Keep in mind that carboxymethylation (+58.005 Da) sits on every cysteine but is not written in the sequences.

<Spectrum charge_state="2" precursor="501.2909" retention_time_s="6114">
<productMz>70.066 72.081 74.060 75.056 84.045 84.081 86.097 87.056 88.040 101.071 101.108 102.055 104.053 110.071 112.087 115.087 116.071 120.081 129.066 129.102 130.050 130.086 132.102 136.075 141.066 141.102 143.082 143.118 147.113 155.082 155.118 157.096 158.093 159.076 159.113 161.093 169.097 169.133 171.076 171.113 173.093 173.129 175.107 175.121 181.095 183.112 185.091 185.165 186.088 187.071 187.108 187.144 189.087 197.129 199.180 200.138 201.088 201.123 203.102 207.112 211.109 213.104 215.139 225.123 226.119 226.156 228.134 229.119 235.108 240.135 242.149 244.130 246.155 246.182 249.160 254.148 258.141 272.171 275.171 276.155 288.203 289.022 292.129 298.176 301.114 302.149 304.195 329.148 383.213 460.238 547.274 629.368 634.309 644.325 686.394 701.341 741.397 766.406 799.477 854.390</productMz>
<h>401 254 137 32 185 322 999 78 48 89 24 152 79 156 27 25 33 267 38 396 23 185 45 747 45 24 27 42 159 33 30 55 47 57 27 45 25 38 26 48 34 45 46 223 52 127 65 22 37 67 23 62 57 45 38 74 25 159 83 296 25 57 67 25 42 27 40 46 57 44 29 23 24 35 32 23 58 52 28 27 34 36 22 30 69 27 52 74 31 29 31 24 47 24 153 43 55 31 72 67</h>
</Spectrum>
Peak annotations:
* 175.121 = y(1) +R
* 288.203 = y(2) +I
* 629.368 = y(5) +NQV
* 686.394 = y(6) +G
* 799.477 = y(7) +I
* 203.102 = b(2) +TT
* 158.093 = y(1)-NH3
* 185.091 = b(2)-H2O
* 298.176 = b(3)-H2O
* 74.060 = a(1)
* 175.107 = a(2)
* 72.081 = V immonium
* 84.045 = Q-NH3 immonium
* 86.097 = L/I immonium
* 87.056 = N immonium
* 101.071 = Q immonium
* 112.087 = R-NH3 immonium
Putative peptide: TTIGNQVIR, probability 99%
Theoretical neutral mass: 1000.5665 Da; Share of listed intensity explained: 29%; Bonds covered: 5 of 8; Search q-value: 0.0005; Protein: dynamin GTPase (DNM3, F7HY82); Protein positions: 510-518

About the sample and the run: The study covers Callithrix jacchus and Mus musculus. Experimental condition: health: normal; time: adult; extract: postsynaptic density fraction. Peptides were produced with trypsin as the protease. Fragmentation by HCD; spectra measured on Q Exactive HF-X.